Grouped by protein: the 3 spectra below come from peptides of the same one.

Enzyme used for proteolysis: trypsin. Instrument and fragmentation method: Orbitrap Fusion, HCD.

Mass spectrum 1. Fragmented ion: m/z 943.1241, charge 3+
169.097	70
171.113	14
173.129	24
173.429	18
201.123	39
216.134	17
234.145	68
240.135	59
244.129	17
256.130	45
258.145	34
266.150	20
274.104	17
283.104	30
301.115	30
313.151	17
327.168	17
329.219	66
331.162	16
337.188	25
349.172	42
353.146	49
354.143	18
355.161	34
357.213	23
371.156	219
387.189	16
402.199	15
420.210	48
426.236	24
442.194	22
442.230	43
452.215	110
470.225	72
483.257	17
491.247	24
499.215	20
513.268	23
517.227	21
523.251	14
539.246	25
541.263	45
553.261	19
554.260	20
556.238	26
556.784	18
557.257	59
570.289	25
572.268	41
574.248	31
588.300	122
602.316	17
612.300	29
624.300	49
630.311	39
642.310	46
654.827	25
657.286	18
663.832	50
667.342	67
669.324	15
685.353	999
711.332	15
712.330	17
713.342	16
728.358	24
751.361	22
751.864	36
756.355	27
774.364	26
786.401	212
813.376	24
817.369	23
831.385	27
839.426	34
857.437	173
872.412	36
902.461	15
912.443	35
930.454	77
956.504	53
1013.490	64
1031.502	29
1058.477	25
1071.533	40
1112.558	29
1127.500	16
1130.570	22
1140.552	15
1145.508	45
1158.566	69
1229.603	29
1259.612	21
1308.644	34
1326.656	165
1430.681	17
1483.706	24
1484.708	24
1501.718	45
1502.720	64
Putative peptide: ISGVSGEGSGVTVEGNAPASDVATPPAADSK (0.99)
Ions assigned: y2+ (234.145) | y3+ (349.172) | y4+ (420.210) | y5+ (491.247) | y6+ (588.300) | y7+ (685.353) | y8+ (786.401) | y9+ (857.437) | y10+ (956.504) | y11+ (1071.533) | y12+ (1158.566) | y13+ (1229.603) | y14+ (1326.656) | y14++ (663.832) | b2+ (201.123) | b3+ (258.145) | b4+ (357.213) | b7+ (630.311) | b9+ (774.364) | b10+ (831.385) | b11+ (930.454) | b12+ (1031.502) | b13+ (1130.570) | b14+ (1259.612) | b16+ (1430.681) | b17+ (1501.718) | y2-H2O+ (216.134) | y3-H2O+ (331.162) | y4-H2O+ (402.199) | y6-H2O+ (570.289) | y7-H2O+ (667.342) | y9-H2O+ (839.426) | y12-H2O+ (1140.552) | y14-H2O+ (1308.644) | y14-H2O++ (654.827) | b3-H2O+ (240.135) | b5-H2O+ (426.236) | b6-H2O+ (483.257) | b7-H2O+ (612.300) | b8-H2O+ (669.324) | b9-H2O+ (756.355) | b10-H2O+ (813.376) | b11-H2O+ (912.443) | b12-H2O+ (1013.490) | b13-H2O+ (1112.558) | b17-H2O+ (1483.706) | a2+ (173.129) | a4+ (329.219) | a7+ (602.316) | a11+ (902.461) | internal AP (169.097) | internal VA (171.113) | internal SGV (244.129) | internal PAS (256.130) | internal PPA (266.150) | internal SGE (274.104) | internal EGN-H2O (283.104) | internal EGN (301.115) | internal APAS (327.168) | internal PPAA (337.188) | internal PAAD (355.161) | internal PASD (371.156) | internal TVEG (387.189) | internal PAADS (442.194) | internal PPAAD (452.215) | internal PASDV (470.225) | internal PPAADS (539.246) | internal PASDVA (541.263) | b17-H2O+ isotope (1484.708) | b17+ isotope (1502.720)

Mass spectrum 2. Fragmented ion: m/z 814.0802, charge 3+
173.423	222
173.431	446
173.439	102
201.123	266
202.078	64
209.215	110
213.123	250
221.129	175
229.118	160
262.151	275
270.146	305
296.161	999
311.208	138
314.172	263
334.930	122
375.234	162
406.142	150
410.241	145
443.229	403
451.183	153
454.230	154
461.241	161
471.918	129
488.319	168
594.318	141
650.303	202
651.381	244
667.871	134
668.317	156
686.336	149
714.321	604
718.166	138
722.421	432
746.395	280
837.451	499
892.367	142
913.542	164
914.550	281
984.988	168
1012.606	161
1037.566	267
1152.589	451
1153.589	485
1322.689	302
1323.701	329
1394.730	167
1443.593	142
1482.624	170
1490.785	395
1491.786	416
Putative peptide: (+42.01)-AVTFSDLSSPAGLDSLDAYLLSR (0.99)
Ions assigned: y2+ (262.151) | y3+ (375.234) | y4+ (488.319) | y5+ (651.381) | y6+ (722.421) | y7+ (837.451) | y9+ (1037.566) | y10+ (1152.589) | y12+ (1322.689) | y14+ (1490.785) | b2+ (213.123) | b3+ (314.172) | b4+ (461.241) | b3-H2O+ (296.161) | b4-H2O+ (443.229) | internal VT (201.123) | internal DL (229.118) | internal TFSD (451.183) | internal PAGLD (454.230) | y10+ isotope (1153.589) | y12+ isotope (1323.701) | y14+ isotope (1491.786)

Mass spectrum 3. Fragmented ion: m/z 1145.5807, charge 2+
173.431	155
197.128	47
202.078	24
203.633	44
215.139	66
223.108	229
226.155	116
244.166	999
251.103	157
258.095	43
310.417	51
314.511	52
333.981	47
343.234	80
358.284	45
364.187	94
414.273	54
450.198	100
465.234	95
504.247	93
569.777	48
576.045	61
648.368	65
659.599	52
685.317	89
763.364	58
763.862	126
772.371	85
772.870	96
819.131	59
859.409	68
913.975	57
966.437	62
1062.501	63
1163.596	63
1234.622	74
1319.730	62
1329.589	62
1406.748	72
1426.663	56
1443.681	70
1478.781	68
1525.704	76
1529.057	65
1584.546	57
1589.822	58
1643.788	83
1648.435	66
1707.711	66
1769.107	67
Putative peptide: SYITGYQASKDDLTVFSAVPK (0.99)
Ions assigned: y2+ (244.166) | y3+ (343.234) | y4+ (414.273) | y6+ (648.368) | y12+ (1319.730) | y13+ (1406.748) | b2+ (251.103) | b3+ (364.187) | b4+ (465.234) | b6+ (685.317) | b12+ (1329.589) | b14++ (772.371) | y2-H2O+ (226.155) | b5-H2O+ (504.247) | b14-H2O+ (1525.704) | b14-H2O++ (763.364) | b14-NH3++ (763.862) | a2+ (223.108) | internal VP (197.128) | internal IT (215.139) | internal TGYQ (450.198) | b14++ isotope (772.870)

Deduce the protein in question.
Elongation factor 1-delta (O81918, Beta vulgaris).

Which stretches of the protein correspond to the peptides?
AVTFSDLSSPAGLDSLDAYLLSR (2-24), SYITGYQASKDDLTVFSAVPK (25-45), ISGVSGEGSGVTVEGNAPASDVATPPAADSK (67-97).

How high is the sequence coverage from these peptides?
32% (75 of 231 residues).